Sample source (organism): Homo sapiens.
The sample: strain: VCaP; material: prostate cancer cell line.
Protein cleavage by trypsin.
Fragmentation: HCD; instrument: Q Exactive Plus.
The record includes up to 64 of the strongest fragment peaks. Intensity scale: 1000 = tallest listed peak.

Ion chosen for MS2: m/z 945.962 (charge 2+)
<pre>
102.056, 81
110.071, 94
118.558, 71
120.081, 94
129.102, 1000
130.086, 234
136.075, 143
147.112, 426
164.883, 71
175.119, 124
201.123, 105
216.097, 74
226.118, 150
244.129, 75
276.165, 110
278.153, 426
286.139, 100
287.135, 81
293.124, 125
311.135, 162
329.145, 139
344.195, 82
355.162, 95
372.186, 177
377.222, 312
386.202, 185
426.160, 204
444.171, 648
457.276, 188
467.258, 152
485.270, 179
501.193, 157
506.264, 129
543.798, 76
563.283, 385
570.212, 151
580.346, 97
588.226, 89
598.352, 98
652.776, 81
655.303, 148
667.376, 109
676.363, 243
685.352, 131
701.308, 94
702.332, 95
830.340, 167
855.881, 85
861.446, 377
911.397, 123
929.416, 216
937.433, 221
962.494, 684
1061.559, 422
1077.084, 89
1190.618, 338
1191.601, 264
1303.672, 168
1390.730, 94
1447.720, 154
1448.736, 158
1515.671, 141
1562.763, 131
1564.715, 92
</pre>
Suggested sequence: [Formyl]-GDKDGSLEVTGQLGEVMK
Match confidence: 85%
Alternatives: none of these - 15%
Theoretical neutral mass: 1889.9041 Da; Share of listed intensity explained: 70%; Cleavages seen: 14 of 17; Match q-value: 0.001; Protein: Lon protease homolog, mitochondrial (LONP1, P36776); Residues: 794-811; Protein's organism: Homo sapiens; Precursor neutral mass: 1889.909 Da; Order taken from the database: G1-K3, G11-Q12
Peak annotations:
102.056: imm. E
129.102: y1-18
130.086: y1-17
147.112: y1
201.123: int SL
244.129: int DK
278.153: y2
286.139: int GEV
287.135: int TGQ
311.135: b3-18
329.145: b3
377.222: y3
386.202: int VTGQ
426.160: b4-18
444.171: b4
501.193: b5
506.264: y4
563.283: y5
570.212: b6-18
588.226: b6
676.363: y6
701.308: b7
830.340: b8
861.446: y8
911.397: b9-18
929.416: b9
937.433: precursor-17(2+)
962.494: y9
1061.559: y10
1190.618: y11
1303.672: y12
1390.730: y13
1447.720: y14
1562.763: y15